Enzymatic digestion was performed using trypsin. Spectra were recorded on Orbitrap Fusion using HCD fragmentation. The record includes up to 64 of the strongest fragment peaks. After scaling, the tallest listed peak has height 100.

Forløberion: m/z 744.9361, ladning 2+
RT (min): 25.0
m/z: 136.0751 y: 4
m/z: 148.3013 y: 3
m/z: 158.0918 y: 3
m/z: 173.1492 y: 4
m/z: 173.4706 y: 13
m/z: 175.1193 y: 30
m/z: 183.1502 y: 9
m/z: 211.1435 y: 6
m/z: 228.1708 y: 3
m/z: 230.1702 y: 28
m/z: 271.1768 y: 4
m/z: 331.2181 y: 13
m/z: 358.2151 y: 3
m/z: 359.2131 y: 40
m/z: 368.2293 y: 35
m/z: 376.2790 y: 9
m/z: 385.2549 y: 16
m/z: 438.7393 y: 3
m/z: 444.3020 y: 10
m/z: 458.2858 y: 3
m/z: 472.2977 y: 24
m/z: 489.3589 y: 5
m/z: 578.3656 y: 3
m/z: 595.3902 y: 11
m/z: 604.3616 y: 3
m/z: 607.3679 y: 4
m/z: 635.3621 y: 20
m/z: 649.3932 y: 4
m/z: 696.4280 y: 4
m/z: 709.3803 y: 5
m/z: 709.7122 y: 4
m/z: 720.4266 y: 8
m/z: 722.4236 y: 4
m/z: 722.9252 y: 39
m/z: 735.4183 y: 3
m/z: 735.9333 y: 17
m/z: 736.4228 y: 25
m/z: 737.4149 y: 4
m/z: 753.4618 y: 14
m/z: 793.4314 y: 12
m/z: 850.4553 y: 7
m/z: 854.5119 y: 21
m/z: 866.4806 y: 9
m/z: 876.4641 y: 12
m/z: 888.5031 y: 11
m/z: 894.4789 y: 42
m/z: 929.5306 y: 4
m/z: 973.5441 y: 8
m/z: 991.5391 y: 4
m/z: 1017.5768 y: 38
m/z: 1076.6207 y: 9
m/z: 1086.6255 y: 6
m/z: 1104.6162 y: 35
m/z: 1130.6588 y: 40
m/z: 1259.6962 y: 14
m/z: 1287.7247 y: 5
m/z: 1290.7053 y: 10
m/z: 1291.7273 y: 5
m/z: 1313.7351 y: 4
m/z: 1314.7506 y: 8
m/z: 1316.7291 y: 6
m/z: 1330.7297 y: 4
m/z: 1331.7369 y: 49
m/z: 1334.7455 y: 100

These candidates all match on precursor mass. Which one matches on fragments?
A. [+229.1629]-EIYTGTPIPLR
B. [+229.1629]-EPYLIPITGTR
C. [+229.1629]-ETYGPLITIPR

A: [+229.1629]-EIYTGTPIPLR. The b and y ion matches total 15 for A, 4 for B and 6 for C.

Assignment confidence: secure
Peaks accounted for:
m/z 136.0751: imm(Y)
m/z 158.0918: y1-NH3
m/z 175.1193: y1
m/z 183.1502: int PI-CO
m/z 211.1435: int PI
m/z 230.1702: cleaved tag
m/z 271.1768: y2-NH3
m/z 331.2181: a1
m/z 359.2131: b1
m/z 368.2293: y3-NH3
m/z 385.2549: y3
m/z 444.3020: a2
m/z 472.2977: b2
m/z 578.3656: y5-NH3
m/z 595.3902: y5
m/z 607.3679: a3
m/z 635.3621: b3
m/z 735.9333: parent-H2O 2+
m/z 736.4228: parent-NH3 2+
m/z 753.4618: y7
m/z 793.4314: b5
m/z 854.5119: y8
m/z 866.4806: a6
m/z 876.4641: b6-H2O
m/z 894.4789: b6
m/z 991.5391: b7
m/z 1017.5768: y9
m/z 1076.6207: a8
m/z 1104.6162: b8
m/z 1130.6588: y10
m/z 1314.7506: b10